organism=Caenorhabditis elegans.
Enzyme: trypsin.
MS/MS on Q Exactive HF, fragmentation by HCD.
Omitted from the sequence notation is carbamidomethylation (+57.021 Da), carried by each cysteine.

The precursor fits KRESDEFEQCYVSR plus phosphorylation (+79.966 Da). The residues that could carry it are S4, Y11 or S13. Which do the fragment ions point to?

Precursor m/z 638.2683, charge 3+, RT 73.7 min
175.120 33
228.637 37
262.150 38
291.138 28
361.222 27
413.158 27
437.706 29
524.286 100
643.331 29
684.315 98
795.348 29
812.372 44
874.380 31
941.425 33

The modification is on S4: KRES[Phospho]DEFEQCYVSR. Modification at S4 explains y4 at 524.286, y5 at 684.315 and y6 at 812.372; modification at Y11 does not. Looking at y4 at 524.286, y5 at 684.315 and y6 at 812.372, the match is with S4, not with S13.

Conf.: 0.99
Annotation: 175.120 is y1, 262.150 is y2, 361.222 is y3, 413.158 is b6++, 437.706 is b7-H3PO4++, 524.286 is y4, 684.315 is y5, 795.348 is y6-NH3, 812.372 is y6, 941.425 is y7